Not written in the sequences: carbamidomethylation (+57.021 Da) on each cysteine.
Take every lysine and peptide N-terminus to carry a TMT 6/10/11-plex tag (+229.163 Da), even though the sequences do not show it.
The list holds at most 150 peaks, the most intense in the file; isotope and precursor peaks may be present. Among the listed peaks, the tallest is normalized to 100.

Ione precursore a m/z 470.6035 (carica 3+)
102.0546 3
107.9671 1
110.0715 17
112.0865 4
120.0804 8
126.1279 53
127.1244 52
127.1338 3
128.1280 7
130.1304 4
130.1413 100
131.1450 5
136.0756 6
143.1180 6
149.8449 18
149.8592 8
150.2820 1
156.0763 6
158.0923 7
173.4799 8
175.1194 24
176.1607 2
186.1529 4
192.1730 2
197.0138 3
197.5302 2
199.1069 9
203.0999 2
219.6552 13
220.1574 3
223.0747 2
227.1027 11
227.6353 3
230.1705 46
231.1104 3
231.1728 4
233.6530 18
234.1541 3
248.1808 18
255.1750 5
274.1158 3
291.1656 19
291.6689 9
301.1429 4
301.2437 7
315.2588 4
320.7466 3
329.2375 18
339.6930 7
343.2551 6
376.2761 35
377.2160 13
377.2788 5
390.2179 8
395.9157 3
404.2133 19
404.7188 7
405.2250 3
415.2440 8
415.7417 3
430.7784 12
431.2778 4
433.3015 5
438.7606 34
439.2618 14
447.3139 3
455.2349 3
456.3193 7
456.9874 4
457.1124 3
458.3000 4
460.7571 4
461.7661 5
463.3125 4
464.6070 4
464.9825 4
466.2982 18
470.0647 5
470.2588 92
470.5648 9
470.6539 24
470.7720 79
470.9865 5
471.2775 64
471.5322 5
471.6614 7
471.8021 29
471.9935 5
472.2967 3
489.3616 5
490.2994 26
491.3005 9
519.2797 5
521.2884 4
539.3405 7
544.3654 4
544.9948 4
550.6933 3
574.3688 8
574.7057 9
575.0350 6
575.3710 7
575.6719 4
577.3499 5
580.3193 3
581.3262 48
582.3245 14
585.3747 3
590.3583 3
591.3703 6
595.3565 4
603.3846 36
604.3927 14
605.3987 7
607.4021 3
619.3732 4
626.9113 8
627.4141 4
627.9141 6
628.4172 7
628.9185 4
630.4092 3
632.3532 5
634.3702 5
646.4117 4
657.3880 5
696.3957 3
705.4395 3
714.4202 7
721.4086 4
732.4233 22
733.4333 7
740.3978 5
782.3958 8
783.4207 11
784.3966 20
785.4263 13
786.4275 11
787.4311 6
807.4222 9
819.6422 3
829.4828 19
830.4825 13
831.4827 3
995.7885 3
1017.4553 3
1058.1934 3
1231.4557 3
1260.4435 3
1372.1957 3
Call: VHDPELLTTR (0.99)
Mods: only the fixed ones | Chemical formula: C59[13C]4H105N16[15N]O19 | Theoretical neutral mass: 1408.7877 Da | Share of listed intensity explained: 46% | Backbone bonds with an ion: 8 of 9 | Protein match: aspartate--tRNA ligase (CHLRE_06g279150v5, A8J1X8) | Taxon: Chlamydomonas reinhardtii | Neutral mass: 1408.789 Da | Order taken from the database: none
What each peak is: y1 175.1194; y3 377.2160; y4 490.2994; y5 603.3846; y6 732.4233; y7 829.4828; y7^2 415.2440; b1 329.2375; b2 466.2982; b2^2 233.6530; b3 581.3262; b3^2 291.1656; b4^2 339.6930; b5 807.4222; b5^2 404.2133; b6^2 460.7571; y1-17 158.0923; y5-18 585.3747; y6-18 714.4202; a1 301.2437; internal PE-28 199.1069; internal PE 227.1027; Imm-E 102.0546; Imm-H 110.0715; Imm-R-17 112.0865; tag ion 230.1705; tag reporter 126.1279; tag reporter 127.1244; tag reporter 127.1338; tag reporter 128.1280; tag reporter 130.1304; tag reporter 130.1413; tag reporter 131.1450; tag ion 13C 231.1728; b2^2 13C 234.1541; b3^2 13C 291.6689; b5^2 13C 404.7188; y7^2 13C 415.7417; y4 13C 491.3005; b3 13C 582.3245; y5 13C 604.3927; y5 13C2 605.3987; y6 13C 733.4333; y7 13C 830.4825; y7 13C2 831.4827

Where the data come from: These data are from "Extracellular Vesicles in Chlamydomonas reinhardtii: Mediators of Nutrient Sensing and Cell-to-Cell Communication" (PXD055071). Species: Chlamydomonas reinhardtii. Protease for the digest: trypsin. These are HCD spectra acquired on Orbitrap Fusion.